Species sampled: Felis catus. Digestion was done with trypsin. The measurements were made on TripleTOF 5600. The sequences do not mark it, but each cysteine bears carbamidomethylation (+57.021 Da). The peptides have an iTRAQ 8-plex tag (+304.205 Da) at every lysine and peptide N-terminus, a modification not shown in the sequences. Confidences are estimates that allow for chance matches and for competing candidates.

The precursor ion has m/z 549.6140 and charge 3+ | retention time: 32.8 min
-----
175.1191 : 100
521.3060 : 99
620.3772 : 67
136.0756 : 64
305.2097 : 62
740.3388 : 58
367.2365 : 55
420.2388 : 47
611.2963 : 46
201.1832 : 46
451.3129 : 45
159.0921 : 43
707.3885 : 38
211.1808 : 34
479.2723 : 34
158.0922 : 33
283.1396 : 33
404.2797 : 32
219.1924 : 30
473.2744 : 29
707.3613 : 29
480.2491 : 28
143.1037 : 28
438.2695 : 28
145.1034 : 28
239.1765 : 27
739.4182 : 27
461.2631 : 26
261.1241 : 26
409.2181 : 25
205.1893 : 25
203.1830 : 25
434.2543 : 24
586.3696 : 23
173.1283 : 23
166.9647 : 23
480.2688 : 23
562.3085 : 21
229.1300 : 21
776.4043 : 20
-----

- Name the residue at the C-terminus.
  Arginine, written R.

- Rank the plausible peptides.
  SSLDSIEMAYAR
Confidence: 0.99

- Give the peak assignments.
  {"y1": 175.1191, "y3": 409.2181, "y4": 480.2491, "y5": 611.2963, "y6": 740.3388, "b2": 479.2723, "b4": 707.3885, "y1-NH3": 158.0922, "y2-NH3": 229.1300, "b2-H2O": 461.2631, "b5-H2O": 776.4043, "immonium Y": 136.0756, "tag ion": 305.2097}

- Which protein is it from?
  Nuclear pore complex protein Nup93 (NUP93, A0ABI7W4L6), residues 176 to 187.